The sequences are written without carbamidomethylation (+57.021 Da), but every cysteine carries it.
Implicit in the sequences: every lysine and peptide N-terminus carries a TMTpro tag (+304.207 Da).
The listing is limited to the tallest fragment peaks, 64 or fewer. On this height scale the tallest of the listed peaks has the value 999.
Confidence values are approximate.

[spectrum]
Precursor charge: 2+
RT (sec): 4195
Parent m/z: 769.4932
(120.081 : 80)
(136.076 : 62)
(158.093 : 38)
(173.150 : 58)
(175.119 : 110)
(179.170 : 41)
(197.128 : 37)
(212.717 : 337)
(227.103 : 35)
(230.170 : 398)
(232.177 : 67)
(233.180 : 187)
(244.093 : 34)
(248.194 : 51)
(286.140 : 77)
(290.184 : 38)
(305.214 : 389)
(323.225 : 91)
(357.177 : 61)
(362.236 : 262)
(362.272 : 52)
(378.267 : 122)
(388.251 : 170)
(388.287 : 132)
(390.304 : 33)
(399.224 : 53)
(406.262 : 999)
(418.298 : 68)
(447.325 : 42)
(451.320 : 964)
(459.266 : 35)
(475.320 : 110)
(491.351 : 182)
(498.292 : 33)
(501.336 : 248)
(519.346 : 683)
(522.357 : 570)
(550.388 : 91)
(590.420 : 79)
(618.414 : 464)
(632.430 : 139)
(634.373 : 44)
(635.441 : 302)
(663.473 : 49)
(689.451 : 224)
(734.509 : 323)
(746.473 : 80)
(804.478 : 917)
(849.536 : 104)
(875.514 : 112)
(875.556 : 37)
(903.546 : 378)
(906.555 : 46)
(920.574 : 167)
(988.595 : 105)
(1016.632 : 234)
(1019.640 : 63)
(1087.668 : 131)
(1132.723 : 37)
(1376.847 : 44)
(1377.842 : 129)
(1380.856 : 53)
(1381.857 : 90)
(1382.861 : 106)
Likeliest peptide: TIVADVLAK
Probability: 99%
Mods: only the fixed ones
Calculated mass: 1536.9736 Da
Mass error: -1.2 ppm
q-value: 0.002
Source protein: Unconventional myosin-X (Myo10, D3ZJP6)
Observed mass: 1536.972 Da
Residues the ladder does not order: none
Ion assignments:
y(1) +K 451.320
y(2) +A 522.357
y(3) +L 635.441
y(4) +V 734.509
y(5) +D 849.536
y(6) +A 920.574
y(7) +V 1019.640
y(8) +I 1132.723
b(1) +T 406.262
b(2) +I 519.346
b(3) +V 618.414
b(4) +A 689.451
b(5) +D 804.478
b(6) +V 903.546
b(7) +L 1016.632
b(8) +A 1087.668
b(2)-H2O 501.336
a(1) 378.267
a(2) 491.351
a(3) 590.420
a(6) 875.556
internal VAD 286.140
internal IVAD 399.224
intact tag 305.214

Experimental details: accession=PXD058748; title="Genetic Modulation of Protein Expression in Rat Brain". The sample was sourced from Rattus norvegicus. The peptides come from proteins digested with trypsin. Mass spectrometer Orbitrap Fusion, fragmentation HCD.